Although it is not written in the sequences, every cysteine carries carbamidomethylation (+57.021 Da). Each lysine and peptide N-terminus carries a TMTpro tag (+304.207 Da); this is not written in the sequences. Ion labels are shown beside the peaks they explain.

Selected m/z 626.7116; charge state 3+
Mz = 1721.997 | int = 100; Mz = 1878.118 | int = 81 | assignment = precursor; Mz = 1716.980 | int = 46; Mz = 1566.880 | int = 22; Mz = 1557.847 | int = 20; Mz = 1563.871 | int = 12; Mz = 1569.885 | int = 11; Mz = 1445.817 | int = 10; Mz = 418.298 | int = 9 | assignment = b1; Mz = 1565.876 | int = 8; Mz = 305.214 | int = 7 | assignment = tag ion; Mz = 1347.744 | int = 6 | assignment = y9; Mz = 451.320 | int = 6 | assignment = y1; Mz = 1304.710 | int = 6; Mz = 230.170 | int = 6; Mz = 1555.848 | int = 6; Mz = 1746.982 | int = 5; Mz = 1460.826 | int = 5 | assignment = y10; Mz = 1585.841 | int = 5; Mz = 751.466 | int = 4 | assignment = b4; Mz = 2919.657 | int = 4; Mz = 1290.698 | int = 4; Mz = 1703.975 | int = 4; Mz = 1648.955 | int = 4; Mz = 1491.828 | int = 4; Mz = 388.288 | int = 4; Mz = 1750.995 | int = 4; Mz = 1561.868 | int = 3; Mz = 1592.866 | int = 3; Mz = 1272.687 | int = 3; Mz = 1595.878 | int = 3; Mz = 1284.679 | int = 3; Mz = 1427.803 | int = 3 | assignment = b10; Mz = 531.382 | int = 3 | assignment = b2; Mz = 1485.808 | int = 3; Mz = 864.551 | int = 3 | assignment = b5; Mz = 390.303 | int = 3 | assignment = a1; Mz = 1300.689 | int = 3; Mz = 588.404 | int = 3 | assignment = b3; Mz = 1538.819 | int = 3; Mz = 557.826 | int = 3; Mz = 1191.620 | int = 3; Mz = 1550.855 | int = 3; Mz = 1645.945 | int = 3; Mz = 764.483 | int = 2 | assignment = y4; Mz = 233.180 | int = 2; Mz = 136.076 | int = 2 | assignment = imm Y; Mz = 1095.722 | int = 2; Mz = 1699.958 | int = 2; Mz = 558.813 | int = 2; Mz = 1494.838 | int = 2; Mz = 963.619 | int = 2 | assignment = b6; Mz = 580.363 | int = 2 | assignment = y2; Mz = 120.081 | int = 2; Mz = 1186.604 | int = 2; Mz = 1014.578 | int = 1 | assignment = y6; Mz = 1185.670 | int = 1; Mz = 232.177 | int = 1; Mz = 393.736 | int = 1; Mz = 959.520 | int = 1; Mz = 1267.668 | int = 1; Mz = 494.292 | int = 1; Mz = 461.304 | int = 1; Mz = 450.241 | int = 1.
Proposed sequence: IIGYLVEALEK plus a sodium ion in place of a proton (+21.982 Da), site not determined
Probability correct: 40%
Measured neutral mass: 1877.113 Da

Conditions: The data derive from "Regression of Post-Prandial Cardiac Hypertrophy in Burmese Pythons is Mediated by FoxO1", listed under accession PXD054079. The biological source of the sample is Python bivittatus. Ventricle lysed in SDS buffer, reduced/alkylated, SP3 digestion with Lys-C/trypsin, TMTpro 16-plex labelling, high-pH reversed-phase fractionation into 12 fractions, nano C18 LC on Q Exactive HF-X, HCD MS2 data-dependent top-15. Experimental condition: material: heart ventricle tissue; mixed: pooled feeding timepoints (TMT multiplex). The peptides come from proteins digested with trypsin. The instrument was Q Exactive HF-X. Note that fragments of known charge are reported as if singly charged.